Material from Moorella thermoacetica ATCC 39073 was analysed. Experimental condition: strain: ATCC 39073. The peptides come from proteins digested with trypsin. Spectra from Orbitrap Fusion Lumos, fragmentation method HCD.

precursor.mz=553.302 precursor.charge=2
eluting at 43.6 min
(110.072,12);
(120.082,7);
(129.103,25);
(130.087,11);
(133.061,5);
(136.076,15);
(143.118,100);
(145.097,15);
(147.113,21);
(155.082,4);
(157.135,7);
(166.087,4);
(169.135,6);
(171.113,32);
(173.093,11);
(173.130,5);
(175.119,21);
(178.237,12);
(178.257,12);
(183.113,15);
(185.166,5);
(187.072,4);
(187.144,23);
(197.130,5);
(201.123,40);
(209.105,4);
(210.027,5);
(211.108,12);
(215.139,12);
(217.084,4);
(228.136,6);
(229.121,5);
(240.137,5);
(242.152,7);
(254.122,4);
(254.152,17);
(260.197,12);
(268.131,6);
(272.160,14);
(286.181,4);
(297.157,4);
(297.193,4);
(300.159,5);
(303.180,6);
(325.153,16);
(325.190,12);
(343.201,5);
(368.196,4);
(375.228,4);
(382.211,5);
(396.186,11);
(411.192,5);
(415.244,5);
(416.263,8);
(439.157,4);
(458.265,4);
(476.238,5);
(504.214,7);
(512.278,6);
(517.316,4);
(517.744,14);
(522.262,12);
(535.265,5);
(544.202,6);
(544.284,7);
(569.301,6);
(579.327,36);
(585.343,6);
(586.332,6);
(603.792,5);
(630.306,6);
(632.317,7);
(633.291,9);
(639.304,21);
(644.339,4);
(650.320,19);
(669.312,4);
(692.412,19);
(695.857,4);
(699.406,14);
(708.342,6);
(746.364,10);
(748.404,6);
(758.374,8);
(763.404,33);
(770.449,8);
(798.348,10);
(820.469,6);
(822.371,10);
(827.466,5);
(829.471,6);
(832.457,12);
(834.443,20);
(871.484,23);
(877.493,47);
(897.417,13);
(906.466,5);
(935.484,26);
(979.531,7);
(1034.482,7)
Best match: GITALQM[+15.9949]DIK
Reliability: 0.99
Theoretical neutral mass: 1104.5849 Da; Intensity explained: 38%; Bonds covered: 8 of 9; Precursor neutral mass: 1104.589 Da; Residues the ladder does not order: G1-I2
Annotation: 143.12 = a2 | 763.40 = y6 | 171.11 = b2 | 935.48 = y8 | 129.10 = y1-18 | 147.11 = y1 | 834.44 = y7 | 650.32 = y5 | 254.15 = b3-18 | 272.16 = b3 | 699.41 = y6-64 | 522.26 = y4 | 325.19 = b4-18 | 260.20 = y2 | 130.09 = y1-17 | 746.36 = y6-17 | 633.29 = y5-17 | 504.21 = int(LQM[+15.9949]D) | 632.32 = y5-18 | 544.28 = parent-18^2 | 343.20 = b4 | 382.21 = y6^2 | 375.23 = y3 | 458.27 = y4-64